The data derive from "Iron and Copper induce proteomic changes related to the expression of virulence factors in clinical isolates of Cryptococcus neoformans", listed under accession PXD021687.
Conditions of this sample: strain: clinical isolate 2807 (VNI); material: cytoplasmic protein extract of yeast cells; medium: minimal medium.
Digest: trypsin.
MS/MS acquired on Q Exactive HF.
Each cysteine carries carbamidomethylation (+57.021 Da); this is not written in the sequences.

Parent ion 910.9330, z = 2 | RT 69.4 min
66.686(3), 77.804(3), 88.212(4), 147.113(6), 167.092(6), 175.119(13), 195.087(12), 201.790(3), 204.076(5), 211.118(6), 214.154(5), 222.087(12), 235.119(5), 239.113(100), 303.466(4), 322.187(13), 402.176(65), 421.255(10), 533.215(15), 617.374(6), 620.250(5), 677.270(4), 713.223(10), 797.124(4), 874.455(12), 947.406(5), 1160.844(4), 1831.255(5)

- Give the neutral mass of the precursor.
  In daltons, 1819.851, from (m/z − 1.00728) × 2.

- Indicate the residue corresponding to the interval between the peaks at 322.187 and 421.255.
  Delta = 99.068; match: valine (V) (residue mass 99.068).

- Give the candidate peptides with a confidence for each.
  THYMSGGNVPCPVVFR
Conf.: very strong

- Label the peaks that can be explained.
  239.11: b2, 402.18: b3, 533.22: b4, 322.19: y2, 175.12: y1, 874.46: y7, 421.26: y3, 211.12: a2, 617.37: y5, 620.25: b5, 947.41: b9, 677.27: b6

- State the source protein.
  Pyruvate dehydrogenase E1 component subunit beta (CNAG_05059, J9VJC0), residues 166 to 181.

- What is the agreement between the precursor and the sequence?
  Calculated m/z: 910.9322; error: +0.9 ppm.

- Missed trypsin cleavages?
  No missed sites.

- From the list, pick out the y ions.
  y1, y2, y3, y5 and y7.